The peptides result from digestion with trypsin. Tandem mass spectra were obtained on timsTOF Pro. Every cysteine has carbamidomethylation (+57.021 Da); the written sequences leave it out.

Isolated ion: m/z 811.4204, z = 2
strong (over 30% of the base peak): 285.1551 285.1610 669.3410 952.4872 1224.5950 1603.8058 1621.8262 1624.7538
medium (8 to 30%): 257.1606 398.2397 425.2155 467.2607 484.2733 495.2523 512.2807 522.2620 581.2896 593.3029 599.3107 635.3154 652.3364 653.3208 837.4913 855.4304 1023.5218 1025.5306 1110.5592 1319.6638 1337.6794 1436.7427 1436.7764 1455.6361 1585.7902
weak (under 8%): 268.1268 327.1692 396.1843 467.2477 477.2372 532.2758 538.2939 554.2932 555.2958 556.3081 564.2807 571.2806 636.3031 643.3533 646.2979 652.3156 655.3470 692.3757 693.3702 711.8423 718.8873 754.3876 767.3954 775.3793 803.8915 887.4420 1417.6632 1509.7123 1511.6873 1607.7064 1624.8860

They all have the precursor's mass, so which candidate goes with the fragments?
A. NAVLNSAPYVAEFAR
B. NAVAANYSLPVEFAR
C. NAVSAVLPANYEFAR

Selected: A, NAVLNSAPYVAEFAR. Series b and y, matched ions: 18 for A, 7 for B and 7 for C.

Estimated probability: 0.99
Assigned peaks: a3 at 257.16 | b3-NH3 at 268.13 | b3 at 285.16 | b4 at 398.24 | b5-NH3 at 495.25 | b5 at 512.28 | y4 at 522.26 | y5 at 593.30 | b6 at 599.31 | b7-H2O at 652.34 | b7-NH3 at 653.32 | y12 2+ at 669.34 | y6 at 692.38 | y13 2+ at 718.89 | y14 2+ at 754.39 | b8 at 767.40 | y7 at 855.43 | y8 at 952.49 | y9 at 1023.52 | y10 at 1110.56 | y11 at 1224.60 | y12-H2O at 1319.66 | y12 at 1337.68 | y13 at 1436.74 | p at 1621.83